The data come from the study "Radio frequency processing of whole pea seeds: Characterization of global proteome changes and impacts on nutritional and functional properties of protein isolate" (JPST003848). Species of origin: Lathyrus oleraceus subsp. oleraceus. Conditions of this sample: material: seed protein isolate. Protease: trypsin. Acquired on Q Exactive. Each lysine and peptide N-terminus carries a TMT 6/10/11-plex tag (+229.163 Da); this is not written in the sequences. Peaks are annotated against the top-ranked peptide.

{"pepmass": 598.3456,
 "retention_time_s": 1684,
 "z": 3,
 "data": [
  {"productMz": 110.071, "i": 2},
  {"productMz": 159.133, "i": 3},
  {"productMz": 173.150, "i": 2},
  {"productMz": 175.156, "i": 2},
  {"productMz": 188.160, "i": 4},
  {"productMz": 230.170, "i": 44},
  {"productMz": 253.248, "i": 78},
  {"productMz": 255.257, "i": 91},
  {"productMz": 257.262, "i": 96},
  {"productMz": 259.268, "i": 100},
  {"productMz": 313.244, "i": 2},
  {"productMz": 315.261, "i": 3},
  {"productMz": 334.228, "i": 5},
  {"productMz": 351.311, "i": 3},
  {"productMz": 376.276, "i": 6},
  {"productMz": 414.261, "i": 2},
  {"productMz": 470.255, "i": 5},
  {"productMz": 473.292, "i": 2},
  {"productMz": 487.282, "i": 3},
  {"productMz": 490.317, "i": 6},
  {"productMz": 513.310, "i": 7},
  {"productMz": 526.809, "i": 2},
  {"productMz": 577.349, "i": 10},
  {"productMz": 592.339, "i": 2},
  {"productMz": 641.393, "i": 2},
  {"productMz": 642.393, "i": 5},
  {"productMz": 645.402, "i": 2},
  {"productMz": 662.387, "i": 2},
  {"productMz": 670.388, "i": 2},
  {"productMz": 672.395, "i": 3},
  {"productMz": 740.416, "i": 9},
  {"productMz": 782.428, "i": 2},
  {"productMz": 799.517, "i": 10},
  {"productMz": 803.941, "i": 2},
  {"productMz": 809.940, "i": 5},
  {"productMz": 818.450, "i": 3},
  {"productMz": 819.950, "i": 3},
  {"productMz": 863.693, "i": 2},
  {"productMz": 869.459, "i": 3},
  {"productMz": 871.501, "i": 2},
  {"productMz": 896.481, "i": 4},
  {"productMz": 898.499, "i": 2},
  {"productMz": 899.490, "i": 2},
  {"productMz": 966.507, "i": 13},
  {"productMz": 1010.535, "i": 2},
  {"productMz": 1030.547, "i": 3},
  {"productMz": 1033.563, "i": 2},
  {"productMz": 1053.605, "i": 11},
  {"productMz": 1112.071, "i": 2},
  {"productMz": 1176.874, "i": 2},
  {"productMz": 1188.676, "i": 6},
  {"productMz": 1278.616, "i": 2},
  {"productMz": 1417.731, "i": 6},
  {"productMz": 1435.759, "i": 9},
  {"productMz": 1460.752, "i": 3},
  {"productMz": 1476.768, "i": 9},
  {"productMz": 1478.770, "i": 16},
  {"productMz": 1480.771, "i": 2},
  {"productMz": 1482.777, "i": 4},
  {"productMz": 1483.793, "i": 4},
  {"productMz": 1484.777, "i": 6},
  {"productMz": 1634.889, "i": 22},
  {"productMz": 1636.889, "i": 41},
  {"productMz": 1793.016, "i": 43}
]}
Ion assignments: y1 +K 376.28 | y2 +N 490.32 | y3 +S 577.35 | y4 +Y 740.42 | y5 +E 869.46 | y6 +P 966.51 | y7^2+ +K 662.39 | b2 +SH(+15.99) 470.26 | b3^2+ +K 414.26 | b5 +PE 1053.61 | b8 +YSN 1417.73 | y2-NH3 473.29 | a3 799.52 | p-H2O^3+ 592.34 | p 1793.02 | imm. H 110.07 | whole tag 230.17
Assignment: SH(+15.99)KPEYSNK, weak, 40%
Measured neutral mass: 1792.015 Da